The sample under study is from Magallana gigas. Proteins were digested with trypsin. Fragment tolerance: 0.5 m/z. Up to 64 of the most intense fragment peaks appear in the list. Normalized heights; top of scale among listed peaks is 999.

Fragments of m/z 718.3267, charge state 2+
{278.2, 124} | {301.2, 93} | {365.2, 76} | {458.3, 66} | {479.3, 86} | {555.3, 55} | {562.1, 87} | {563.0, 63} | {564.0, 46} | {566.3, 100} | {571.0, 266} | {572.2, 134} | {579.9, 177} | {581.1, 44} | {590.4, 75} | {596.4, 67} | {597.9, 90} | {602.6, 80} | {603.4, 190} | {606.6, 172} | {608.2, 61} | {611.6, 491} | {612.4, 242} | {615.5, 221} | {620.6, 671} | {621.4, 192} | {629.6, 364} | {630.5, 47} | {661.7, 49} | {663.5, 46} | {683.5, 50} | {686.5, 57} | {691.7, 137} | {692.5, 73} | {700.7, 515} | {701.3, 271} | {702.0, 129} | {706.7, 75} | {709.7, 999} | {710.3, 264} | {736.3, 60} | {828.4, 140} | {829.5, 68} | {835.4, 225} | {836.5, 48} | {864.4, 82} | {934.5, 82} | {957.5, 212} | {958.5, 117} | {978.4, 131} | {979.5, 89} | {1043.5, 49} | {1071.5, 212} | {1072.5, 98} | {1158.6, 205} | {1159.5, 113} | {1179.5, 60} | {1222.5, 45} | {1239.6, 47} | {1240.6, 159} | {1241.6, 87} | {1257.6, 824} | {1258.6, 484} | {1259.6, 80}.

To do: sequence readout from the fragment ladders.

The precursor is at m/z 718.3267, its charge is 2+, and its neutral mass is 1434.639 Da.

Series: y; read from: C-terminus; start: water plus a proton (19.018):
y2 278.2: +259.2 = possibly C(+57.02) + V, or K/Q + M (order not shown)
y3 365.2: +87.0 = S
y4 479.3: +114.1 = N
y5 608.2: +128.9 = E
y6 736.3: +128.1 = K/Q
y7 864.4: +128.1 = K/Q
y8 978.4: +114.0 = N
Final y -> MH+: 457.2 = an open gap

b ions, from the N-terminus, starting at a proton (1.007):
b(n) 458.3: +457.3 = an open gap
b(n) 828.4: +370.1 = an open gap
b(n) 957.5: +129.1 = E
b(n) 1071.5: +114.0 = N
b(n) 1158.6: +87.1 = S
b(n) 1257.6: +99.0 = V
The gap from the last b ion to the whole peptide (MH+, less water) is 160.0, which corresponds to C(+57.02)

Partial sequence: [gap 457.3]N(K/Q)(K/Q)ENSVC[+57.0215].

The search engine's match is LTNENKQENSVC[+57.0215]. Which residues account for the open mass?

- LTNE: calculated 457.217, observed 457.3
Whole peptide: calculated 1434.641 Da, measured 1434.639.

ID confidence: near certain
Identified fragments: 278.2: y2; 301.2: a3; 365.2: y3; 458.3: b4; 479.3: y4; 555.3: b5-NH3; 579.9: b10²⁺; 590.4: y5-H2O; 608.2: y5; 611.6: y10²⁺; 629.6: b11²⁺; 661.7: y11²⁺; 683.5: b6-NH3; 709.7: precursor-H2O²⁺; 736.3: y6; 828.4: b7; 829.5: b7 iso1; 864.4: y7; 957.5: b8; 958.5: b8 iso1; 978.4: y8; 979.5: y8 iso1; 1043.5: a9; 1071.5: b9; 1072.5: b9 iso1; 1158.6: b10; 1159.5: b10 iso1; 1239.6: b11-H2O; 1240.6: b11-NH3; 1241.6: b11-NH3 iso1; 1257.6: b11; 1258.6: b11 iso1